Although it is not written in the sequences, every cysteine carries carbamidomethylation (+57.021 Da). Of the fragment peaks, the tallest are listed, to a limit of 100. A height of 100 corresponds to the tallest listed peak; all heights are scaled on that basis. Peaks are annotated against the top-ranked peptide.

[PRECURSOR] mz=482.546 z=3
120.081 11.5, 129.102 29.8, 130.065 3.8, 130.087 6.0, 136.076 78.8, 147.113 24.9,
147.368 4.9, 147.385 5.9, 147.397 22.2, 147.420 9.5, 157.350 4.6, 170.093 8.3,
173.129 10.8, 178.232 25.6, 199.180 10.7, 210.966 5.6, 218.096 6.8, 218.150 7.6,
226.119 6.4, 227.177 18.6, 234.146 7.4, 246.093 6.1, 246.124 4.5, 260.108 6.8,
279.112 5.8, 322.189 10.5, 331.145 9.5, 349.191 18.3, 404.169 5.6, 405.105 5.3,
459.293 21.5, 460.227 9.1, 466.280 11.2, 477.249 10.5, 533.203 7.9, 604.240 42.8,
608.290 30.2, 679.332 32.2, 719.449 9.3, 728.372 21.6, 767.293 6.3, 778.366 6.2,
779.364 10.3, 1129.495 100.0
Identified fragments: 147.113 y1 | 218.150 y2 | 349.191 y3 | 477.249 y4 | 608.290 y5 | 679.332 y6 | 533.203 b4 | 604.240 b5 | 129.102 y1-H2O | 130.087 y1-NH3 | 460.227 y4-NH3 | 226.119 b2-H2O | 260.108 internal MQ | 331.145 internal AMQ | 405.105 internal DCE | 136.076 imm(Y)
Plausible peptides:
- KDCEAYAMQMAK, high
Mods: only the fixed ones
Elemental formula: C59H96N16O20S3
Monoisotopic mass: 1444.6149 Da
Bonds covered: 8 of 11
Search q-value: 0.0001
Precursor neutral mass: 1444.616 Da
Stretches of unproven order: K1-E4

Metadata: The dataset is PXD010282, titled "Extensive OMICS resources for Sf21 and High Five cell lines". The study's record names Spodoptera frugiperda and Trichoplusia ni. Sample details: strain: High Five; material: cells; extract: tryptic peptides, high pH reversed-phase prefractionated; method: MaxQuant Andromeda peak list, HCD FTMS. Protease for the digest: trypsin. The software merged each recognised isotope cluster into one peak at charge 1.